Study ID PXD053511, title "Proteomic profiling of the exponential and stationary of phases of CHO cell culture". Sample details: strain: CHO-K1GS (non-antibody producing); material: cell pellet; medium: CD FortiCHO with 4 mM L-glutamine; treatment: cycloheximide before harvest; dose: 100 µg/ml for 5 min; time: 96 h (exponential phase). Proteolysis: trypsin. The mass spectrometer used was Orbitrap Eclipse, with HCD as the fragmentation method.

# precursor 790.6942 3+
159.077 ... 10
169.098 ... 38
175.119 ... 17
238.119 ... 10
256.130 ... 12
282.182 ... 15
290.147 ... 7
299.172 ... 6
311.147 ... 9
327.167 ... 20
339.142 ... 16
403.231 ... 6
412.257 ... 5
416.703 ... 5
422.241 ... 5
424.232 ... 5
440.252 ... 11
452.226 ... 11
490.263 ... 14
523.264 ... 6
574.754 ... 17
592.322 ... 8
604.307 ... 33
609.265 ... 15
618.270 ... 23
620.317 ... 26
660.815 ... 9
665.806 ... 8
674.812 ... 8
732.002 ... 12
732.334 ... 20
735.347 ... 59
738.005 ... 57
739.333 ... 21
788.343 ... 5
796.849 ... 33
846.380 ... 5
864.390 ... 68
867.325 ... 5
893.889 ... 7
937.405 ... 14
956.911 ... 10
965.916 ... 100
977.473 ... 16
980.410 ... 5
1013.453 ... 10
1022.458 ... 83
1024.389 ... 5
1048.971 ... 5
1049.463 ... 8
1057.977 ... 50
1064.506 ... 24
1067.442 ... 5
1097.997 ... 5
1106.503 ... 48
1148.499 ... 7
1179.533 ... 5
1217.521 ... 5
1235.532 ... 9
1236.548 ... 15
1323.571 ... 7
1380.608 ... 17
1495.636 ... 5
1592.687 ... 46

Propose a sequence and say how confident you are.
ASPALGSGHPDGSGDSLEMNSLDR [very strong, 99%]

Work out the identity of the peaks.
159.08 b2 | 169.10 internal PA | 175.12 y1 | 238.12 b3-H2O | 256.13 b3 | 282.18 internal PAL | 290.15 y2 | 299.17 a4 | 327.17 b4 | 339.14 internal GSGH | 403.23 y3 | 412.26 a5 | 422.24 b5-H2O | 440.25 b5 | 490.26 y4 | 604.31 y5 | 735.35 y6 | 738.01 y22^3 | 788.34 y15-NH3^2 | 796.85 y15^2 | 846.38 y7-H2O | 864.39 y7 | 893.89 y17^2 | 937.41 y18^2 | 956.91 y19-H2O^2 | 965.92 y19^2 | 977.47 y8 | 1013.45 y20-H2O^2 | 1022.46 y20^2 | 1048.97 y21-H2O^2 | 1049.46 y21-NH3^2 | 1057.98 y21^2 | 1064.51 y9 | 1098.00 y22-NH3^2 | 1106.50 y22^2 | 1179.53 y10 | 1236.55 y11 | 1380.61 y13 | 1495.64 y14 | 1592.69 y15